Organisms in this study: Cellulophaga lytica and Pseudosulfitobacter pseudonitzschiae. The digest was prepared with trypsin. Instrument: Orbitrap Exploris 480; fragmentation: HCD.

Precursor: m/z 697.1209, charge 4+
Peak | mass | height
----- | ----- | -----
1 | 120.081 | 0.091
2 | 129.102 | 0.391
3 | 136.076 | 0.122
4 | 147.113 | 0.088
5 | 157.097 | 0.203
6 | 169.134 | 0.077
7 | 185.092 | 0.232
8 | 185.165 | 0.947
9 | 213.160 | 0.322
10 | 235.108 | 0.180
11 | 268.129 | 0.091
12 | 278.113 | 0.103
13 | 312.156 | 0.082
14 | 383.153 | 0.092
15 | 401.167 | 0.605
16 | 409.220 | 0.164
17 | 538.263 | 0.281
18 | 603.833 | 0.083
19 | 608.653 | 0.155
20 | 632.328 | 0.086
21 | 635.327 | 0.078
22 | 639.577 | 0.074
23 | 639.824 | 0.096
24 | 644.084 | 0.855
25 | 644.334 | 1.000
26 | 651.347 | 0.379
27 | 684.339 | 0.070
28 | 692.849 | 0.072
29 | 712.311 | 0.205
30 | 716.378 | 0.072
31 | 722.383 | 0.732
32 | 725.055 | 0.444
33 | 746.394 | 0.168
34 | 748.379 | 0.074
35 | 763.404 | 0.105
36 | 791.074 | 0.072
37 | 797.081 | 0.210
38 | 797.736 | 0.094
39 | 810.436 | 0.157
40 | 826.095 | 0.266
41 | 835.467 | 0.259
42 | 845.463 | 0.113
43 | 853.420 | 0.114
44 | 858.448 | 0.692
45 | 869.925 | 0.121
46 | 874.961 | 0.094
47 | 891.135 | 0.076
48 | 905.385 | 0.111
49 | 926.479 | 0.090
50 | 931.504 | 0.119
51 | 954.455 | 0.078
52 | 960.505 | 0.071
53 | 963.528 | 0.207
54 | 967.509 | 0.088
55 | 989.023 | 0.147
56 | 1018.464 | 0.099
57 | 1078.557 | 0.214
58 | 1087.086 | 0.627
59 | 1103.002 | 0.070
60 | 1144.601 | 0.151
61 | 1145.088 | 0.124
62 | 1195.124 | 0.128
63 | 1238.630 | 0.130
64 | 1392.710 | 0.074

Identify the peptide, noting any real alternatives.
VIPSTDPVDLEKVADKN[+0.9840]GAIALEFSR (confident)

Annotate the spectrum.
- imm. F, 120.081
- int PS-CO, 157.097
- int PS, 185.092
- a2, 185.165
- b2, 213.160
- int FS, 235.108
- int DPV, 312.156
- int PSTD, 401.167
- y3, 409.220
- y4, 538.263
- y11²⁺, 603.833
- y24⁴⁺, 644.084
- y24⁴⁺ 13C, 644.334
- y5, 651.347
- y6, 722.383
- y20³⁺, 725.055
- y14²⁺, 746.394
- y21³⁺, 763.404
- y22³⁺, 797.081
- y15²⁺, 810.436
- y23³⁺, 826.095
- y7, 835.467
- b16-H2O²⁺, 845.463
- y24³⁺, 858.448
- y16²⁺, 874.961
- y17²⁺, 931.504
- y9, 963.528
- b19-NH3²⁺, 967.509
- y18²⁺, 989.023
- y10, 1078.557
- y20²⁺, 1087.086
- y21²⁺, 1144.601
- y22²⁺, 1195.124
- y23²⁺, 1238.630
- y13, 1392.710